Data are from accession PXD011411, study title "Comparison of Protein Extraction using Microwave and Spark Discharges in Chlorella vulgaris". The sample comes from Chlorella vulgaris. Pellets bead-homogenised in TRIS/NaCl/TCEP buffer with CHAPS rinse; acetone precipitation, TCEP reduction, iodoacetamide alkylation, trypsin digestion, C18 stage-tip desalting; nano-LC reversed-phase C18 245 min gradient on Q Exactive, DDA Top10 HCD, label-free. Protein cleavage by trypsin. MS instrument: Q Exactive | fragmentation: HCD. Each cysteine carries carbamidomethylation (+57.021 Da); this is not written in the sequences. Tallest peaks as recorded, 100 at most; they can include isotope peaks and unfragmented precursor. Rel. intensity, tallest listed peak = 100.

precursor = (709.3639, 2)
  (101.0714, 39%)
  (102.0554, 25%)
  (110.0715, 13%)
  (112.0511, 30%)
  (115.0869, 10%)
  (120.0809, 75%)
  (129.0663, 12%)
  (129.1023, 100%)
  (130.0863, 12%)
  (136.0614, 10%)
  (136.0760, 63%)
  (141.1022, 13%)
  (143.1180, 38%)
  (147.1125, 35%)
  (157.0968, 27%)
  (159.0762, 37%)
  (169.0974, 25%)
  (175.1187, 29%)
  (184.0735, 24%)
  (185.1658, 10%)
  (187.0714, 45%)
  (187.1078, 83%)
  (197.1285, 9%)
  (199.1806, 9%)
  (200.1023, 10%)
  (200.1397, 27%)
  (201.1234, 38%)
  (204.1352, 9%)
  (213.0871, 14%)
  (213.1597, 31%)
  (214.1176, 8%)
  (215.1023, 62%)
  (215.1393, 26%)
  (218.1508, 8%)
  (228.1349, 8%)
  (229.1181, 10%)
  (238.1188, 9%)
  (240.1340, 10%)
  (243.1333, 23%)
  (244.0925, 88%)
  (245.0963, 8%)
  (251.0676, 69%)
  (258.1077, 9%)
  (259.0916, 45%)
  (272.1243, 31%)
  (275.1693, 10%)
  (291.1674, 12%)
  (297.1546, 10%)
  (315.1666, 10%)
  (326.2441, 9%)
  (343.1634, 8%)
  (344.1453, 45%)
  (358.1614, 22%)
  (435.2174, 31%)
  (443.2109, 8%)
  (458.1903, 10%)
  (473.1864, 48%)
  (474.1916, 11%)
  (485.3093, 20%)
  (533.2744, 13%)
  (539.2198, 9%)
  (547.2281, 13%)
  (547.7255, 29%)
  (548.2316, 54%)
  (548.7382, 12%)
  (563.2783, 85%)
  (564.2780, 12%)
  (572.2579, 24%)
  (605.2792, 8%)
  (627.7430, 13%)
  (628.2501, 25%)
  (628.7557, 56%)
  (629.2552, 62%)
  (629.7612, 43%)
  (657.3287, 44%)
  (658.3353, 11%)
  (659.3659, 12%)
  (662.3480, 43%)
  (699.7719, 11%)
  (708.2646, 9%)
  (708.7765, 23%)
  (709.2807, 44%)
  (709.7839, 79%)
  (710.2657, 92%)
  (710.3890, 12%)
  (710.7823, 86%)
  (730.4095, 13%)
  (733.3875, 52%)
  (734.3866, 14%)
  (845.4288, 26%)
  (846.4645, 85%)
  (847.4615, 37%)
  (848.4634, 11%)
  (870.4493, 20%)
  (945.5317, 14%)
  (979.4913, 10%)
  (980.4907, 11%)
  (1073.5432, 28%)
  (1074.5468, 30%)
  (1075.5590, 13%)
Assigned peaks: y1 = 147.1125; y3 = 291.1674; y5 = 435.2174; y7 = 563.2783; y8 = 662.3480; y9 = 733.3875; y10 = 846.4645; y11 = 945.5317; b2 = 215.1023; b3 = 344.1453; b4 = 473.1864; b5 = 572.2579; y1-H2O = 129.1023; y1-NH3 = 130.0863; a2 = 187.1078; internal-AVG = 228.1349; internal-VEE = 358.1614; imm(E) = 102.0554; b4 isotope = 474.1916; y7 isotope = 564.2780; y9 isotope = 734.3866; y10 isotope = 847.4615; y10 2nd isotope = 848.4634
Sequence: DVEEVLAVGAGSGSK
Conf.: confident, 99%
Modifications: none
Formula: C59H100N16O24
Monoisotopic mass: 1416.7096 Da
Precursor error: +2.5 ppm
Share of listed intensity explained: 30%
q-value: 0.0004
Protein's organism: Chlorella vulgaris
Measured neutral mass: 1416.713 Da
Stretches of unproven order: D1-V2, G9-A10, G11-S12, G13-S14